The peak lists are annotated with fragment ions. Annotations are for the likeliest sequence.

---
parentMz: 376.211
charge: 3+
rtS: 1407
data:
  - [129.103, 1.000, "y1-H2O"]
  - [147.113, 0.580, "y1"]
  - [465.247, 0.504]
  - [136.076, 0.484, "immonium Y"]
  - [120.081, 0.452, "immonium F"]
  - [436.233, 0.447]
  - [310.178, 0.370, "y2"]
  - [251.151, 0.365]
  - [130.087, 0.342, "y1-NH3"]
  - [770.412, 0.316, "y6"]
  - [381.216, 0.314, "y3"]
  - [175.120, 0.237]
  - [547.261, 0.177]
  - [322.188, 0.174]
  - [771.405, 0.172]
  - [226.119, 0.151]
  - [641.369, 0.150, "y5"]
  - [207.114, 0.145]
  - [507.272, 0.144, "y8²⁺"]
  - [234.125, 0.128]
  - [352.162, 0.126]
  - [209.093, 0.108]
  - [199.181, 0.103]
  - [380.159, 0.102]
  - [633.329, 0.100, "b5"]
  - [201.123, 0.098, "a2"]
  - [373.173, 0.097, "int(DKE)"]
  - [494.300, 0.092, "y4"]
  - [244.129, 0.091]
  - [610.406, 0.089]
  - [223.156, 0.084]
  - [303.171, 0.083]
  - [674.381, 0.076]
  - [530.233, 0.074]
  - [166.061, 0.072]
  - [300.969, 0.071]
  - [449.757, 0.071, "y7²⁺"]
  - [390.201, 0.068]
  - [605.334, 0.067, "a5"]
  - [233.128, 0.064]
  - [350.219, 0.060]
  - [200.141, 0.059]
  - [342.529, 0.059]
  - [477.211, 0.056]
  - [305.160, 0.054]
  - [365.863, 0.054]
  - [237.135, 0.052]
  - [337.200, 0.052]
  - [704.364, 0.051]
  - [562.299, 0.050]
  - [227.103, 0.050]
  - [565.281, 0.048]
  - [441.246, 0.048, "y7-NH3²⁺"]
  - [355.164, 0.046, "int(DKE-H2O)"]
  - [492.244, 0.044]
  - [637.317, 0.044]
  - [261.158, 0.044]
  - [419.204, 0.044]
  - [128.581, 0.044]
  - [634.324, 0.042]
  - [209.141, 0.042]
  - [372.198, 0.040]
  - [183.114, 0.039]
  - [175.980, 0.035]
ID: IDKEFLAYK
Reliability: 0.99
Close rivals: none close
PTMs: none
Calculated mass: 1125.6070 Da
Cleavages seen: 8 of 8
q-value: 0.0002
Further peaks fit a co-eluting peptide: LHVDPENFR, charge 3, m/z 376.19; its peaks: 175.120: y1, 251.151: b2, 322.188: y2, 350.219: b3, 436.233: y3, 465.247: b4, 562.299: b5

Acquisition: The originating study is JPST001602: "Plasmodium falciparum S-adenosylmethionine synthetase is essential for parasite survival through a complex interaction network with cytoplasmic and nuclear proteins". Recorded for this sample: organism: Plasmodium falciparum; strain: NF54; extract: streptavidin pull-down of biotinylated proteins; method: nanoLC-MS/MS Orbitrap Exploris 480 DDA positive mode. Peptides were generated by digestion with trypsin. Fragmentation: HCD.